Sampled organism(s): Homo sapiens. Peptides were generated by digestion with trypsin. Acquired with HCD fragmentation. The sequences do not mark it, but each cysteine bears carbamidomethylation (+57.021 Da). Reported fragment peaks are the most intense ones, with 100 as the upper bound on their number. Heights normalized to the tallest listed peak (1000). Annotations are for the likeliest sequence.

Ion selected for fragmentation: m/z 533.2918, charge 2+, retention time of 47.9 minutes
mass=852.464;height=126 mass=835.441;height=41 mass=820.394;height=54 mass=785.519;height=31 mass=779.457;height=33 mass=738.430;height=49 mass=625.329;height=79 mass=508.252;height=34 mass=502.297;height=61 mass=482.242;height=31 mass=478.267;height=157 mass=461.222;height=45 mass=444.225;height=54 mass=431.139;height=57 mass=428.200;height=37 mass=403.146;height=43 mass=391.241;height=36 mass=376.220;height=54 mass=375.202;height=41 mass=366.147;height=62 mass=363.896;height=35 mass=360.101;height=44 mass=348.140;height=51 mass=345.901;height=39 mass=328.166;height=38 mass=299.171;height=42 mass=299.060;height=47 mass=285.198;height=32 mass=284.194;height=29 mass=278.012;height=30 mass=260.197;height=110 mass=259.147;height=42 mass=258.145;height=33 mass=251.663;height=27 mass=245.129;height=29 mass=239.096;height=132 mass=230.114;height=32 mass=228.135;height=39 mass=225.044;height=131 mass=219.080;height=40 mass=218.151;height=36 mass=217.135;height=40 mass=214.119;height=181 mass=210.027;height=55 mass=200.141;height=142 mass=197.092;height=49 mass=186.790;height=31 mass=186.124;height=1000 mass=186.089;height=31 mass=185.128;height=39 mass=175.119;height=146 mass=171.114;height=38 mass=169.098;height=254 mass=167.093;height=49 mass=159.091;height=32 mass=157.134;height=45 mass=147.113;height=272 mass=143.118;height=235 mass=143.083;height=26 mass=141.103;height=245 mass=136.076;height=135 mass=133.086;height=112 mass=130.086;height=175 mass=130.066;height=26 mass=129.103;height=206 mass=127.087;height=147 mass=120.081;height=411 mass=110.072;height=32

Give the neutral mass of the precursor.
The value is 1064.569 Da, the product of (m/z − 1.00728) and 2.

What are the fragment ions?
{"y1 +K": 147.113, "y2 +I": 260.197, "y3 +M": 391.241, "y4 +S": 478.267, "y5 +F": 625.329, "y6 +L": 738.430, "y7 +N": 852.464, "b2 +NV": 214.119, "b3 +N": 328.166, "y1-H2O": 129.103, "y1-NH3": 130.086, "y7-NH3": 835.441, "b2-NH3": 197.092, "a2": 186.124, "internal NL-CO": 200.141, "internal SM": 219.080, "internal NL": 228.135, "internal FSM-H2O": 348.140, "internal FSM": 366.147, "internal NLF": 375.202, "imm F": 120.081}

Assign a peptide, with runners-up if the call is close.
NVNLFSMIK, probability 99%